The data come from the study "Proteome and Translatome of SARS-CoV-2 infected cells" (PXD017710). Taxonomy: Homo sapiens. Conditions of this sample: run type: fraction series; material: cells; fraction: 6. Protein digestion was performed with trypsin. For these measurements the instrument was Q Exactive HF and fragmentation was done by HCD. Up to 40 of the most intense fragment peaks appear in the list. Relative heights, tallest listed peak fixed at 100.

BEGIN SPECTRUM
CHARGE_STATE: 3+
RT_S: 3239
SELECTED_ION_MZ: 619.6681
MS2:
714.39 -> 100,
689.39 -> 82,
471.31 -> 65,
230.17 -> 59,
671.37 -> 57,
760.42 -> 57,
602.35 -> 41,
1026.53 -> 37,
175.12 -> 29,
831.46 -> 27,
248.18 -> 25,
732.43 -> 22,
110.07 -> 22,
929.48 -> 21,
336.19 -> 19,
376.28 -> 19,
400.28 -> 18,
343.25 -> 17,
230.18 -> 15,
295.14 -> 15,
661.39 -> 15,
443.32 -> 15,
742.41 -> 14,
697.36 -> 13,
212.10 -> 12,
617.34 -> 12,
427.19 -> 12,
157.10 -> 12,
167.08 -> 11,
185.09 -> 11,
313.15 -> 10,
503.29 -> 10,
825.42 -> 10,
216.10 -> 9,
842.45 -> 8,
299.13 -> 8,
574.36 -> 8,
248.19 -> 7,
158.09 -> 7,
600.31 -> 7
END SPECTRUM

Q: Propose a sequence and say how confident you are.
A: (+229.16)-LGAMSAAPSQPNSQIR
Certainty: 0.99
Lower-ranked matches: nothing close

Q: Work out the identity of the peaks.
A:
ion	m/z
int(PS-CO)	157.10
y1-NH3	158.09
int(PS-H2O)	167.08
y1	175.12
int(PS)	185.09
int(PN)	212.10
int(SQ)	216.10
whole tag	230.17
int(PSQ-H2O)	295.14
int(PNS)	299.13
int(PSQ)	313.15
b1	343.25
b2	400.28
int(SQPN)	427.19
a3	443.32
b3	471.31
y4	503.29
a4	574.36
y5-NH3	600.31
b4	602.35
y5	617.34
a5	661.39
b5-H2O	671.37
b5	689.39
y6-NH3	697.36
y6	714.39
a6	732.43
b6-H2O	742.41
b6	760.42
y7-NH3	825.42
b7	831.46
y7	842.45
y8	929.48
y9	1026.53